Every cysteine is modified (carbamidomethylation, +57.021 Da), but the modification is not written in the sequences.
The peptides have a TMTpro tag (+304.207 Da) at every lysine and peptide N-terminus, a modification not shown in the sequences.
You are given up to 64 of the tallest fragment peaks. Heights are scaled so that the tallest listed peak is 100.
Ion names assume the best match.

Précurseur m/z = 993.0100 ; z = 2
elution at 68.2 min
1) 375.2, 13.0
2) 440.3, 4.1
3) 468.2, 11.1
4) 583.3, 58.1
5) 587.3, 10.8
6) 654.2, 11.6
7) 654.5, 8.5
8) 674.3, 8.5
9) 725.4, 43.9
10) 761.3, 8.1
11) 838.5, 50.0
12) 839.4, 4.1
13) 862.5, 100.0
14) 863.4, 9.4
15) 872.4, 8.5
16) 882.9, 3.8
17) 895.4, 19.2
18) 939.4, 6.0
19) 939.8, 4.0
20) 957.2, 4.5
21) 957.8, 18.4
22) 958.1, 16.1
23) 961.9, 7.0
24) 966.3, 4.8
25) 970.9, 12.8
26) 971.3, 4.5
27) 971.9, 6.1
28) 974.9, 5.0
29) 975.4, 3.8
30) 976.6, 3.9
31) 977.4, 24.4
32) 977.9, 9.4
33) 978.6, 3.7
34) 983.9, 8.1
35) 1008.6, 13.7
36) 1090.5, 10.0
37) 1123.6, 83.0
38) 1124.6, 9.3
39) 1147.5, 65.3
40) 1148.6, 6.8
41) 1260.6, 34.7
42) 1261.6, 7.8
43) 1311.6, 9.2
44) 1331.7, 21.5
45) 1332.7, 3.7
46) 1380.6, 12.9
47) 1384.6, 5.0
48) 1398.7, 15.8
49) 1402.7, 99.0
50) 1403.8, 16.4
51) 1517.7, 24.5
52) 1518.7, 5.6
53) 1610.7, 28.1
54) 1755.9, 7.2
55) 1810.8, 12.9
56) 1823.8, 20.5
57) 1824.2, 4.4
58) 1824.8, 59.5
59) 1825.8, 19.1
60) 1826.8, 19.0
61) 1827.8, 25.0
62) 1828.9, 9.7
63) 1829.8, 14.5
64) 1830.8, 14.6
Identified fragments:
375.2 → y_3+ +TVR
587.3 → y_5+ +PD
674.3 → y_6+ +S
761.3 → y_7+ +S
862.5 → y_8+ +T
977.4 → y_9+ +D
1090.5 → y_10+ +L
1147.5 → y_11+ +G
1260.6 → y_12+ +L
1331.7 → y_13+ +A
1402.7 → y_14+ +A
1517.7 → y_15+ +D
468.2 → b_1+ +Y
583.3 → b_2+ +D
654.5 → b_3+ +A
725.4 → b_4+ +A
838.5 → b_5+ +L
895.4 → b_6+ +G
1008.6 → b_7+ +L
1123.6 → b_8+ +D
1311.6 → b_10+ +TS
1398.7 → b_11+ +S
1610.7 → b_13+ +PD
1810.8 → b_15+ +TV
1384.6 → y_14-H2O+
1380.6 → b_11-H2O+
440.3 → a_1+
983.9 → parent-H2O++
839.4 → b_5+ isotope
863.4 → y_8+ isotope
1124.6 → b_8+ isotope
1148.6 → y_11+ isotope
1261.6 → y_12+ isotope
1332.7 → y_13+ isotope
1403.8 → y_14+ isotope
1518.7 → y_15+ isotope
Shortlist: {"YDAALGLDTSSPDTVR": 0.99}
Theoretical neutral mass: 1984.0074 Da; Precursor error: -1.0 ppm; Intensity explained: 73%; Bond coverage: 13 of 15; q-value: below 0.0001; Species: Streptomyces formicae; Measured neutral mass: 1984.005 Da; Stretches of unproven order: P12-D13, T14-V15

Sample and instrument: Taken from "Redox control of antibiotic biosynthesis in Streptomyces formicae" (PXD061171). Source organism: Streptomyces formicae. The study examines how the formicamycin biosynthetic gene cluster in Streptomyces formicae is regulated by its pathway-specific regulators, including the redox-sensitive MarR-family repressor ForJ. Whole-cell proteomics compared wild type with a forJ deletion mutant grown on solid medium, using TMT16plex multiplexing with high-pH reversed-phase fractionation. Recorded for this sample: material: whole-cell biomass; medium: SFM agar; time: 5 days growth. Cleaved with trypsin. Acquisition details: instrument Orbitrap Eclipse, fragmentation CID. Fragment tolerance: 0.5 m/z.